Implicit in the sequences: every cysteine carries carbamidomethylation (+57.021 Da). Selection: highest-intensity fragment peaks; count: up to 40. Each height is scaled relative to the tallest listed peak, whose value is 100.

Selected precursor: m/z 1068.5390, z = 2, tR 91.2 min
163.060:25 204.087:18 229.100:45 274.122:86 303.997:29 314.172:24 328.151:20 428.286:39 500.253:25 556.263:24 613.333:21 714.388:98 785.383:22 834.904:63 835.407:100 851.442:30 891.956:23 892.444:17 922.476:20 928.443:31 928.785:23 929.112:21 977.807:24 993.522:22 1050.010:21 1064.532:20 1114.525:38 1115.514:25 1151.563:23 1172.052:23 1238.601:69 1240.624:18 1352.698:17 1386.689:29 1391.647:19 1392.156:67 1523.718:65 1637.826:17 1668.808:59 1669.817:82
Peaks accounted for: {"428.286": "y4", "1064.532": "y11", "1151.563": "y12", "1238.601": "y13", "1523.718": "y16", "314.172": "b3", "500.253": "b4", "613.333": "b5", "785.383": "b7"}
Likeliest peptide: ALEWLGDISSGGSTGYNPALK (prob. 0.90)
Mods: none
Monoisotopic mass: 2135.0535 Da
Cleavages seen: 8 of 20
Organism: Bos taurus
Observed mass: 2135.063 Da

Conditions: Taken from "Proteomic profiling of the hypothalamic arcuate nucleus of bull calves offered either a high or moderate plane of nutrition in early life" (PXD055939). Sampled organism(s): Bos taurus. Recorded for this sample: material: hypothalamic arcuate nucleus. The digesting enzyme was trypsin. Instrument = Q Exactive HF; fragmentation = HCD.